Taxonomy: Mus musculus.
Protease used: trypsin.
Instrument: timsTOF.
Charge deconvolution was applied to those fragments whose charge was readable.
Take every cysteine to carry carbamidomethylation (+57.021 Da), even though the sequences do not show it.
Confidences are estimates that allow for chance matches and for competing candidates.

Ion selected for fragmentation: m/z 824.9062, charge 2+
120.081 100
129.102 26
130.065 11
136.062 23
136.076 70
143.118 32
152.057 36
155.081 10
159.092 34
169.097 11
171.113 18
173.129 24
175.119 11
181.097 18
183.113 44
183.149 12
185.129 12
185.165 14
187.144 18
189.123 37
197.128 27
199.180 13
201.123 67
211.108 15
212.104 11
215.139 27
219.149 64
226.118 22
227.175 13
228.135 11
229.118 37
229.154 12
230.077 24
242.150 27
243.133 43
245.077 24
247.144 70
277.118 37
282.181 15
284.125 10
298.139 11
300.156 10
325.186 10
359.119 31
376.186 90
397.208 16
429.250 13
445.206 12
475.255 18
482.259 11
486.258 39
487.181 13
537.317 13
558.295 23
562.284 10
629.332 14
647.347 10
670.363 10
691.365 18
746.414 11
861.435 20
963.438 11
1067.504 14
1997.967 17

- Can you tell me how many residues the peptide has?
  Residues: 15.

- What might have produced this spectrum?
  VFEVSLADLQNDEVA (very strong)

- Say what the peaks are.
  - 120.081: immonium F
- 376.186: b3
- 247.144: b2
- 219.149: a2
- 189.123: y2
- 359.119: internal NDE
- 861.435: b8
- 171.113: y2-H2O
- 475.255: b4
- 487.181: internal QNDE
- 746.414: b7
- 300.156: y3-H2O
- 562.284: b5